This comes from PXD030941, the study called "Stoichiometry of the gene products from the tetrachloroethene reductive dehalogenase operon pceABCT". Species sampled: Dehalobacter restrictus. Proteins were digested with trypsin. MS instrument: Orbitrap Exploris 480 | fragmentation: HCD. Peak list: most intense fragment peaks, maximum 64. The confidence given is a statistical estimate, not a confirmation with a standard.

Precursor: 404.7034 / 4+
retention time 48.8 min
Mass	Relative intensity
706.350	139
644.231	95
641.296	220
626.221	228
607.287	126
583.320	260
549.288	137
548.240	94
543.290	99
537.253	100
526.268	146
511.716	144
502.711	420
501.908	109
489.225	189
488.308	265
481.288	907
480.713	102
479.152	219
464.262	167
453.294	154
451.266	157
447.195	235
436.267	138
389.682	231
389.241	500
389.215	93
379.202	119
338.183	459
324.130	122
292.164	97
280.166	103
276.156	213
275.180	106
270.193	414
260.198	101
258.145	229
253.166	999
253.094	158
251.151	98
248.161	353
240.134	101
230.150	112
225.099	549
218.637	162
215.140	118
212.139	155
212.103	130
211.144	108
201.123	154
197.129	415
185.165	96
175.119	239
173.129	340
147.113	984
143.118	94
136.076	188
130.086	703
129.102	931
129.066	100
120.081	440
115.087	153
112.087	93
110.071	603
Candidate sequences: {"LRPNIEDHDFMTK": 0.99}
PTMs: none
Calculated mass: 1614.7824 Da
Error: +1.3 ppm
Cleavages seen: 10 of 12
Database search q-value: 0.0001
Source protein: Translation initiation factor IF-3 (infC, A0A857DKL9)
Species: Dehalobacter restrictus
Peak labels:
147.113  y1
248.161  y2
379.202  y3
526.268  y4
641.296  y5
389.682  y6²⁺
447.195  y7²⁺
511.716  y8²⁺
270.193  b2
481.288  b4
129.102  y1-H2O
130.086  y1-NH3
230.150  y2-H2O
502.711  y8-H2O²⁺
253.166  b2-NH3
175.119  b3-H2O²⁺
464.262  b4-NH3
537.253  b9-NH3²⁺
453.294  a4
212.103  internal PN
225.099  internal DH-CO
253.094  internal DH
110.071  Imm-H
112.087  Imm-R-NH3
120.081  Imm-F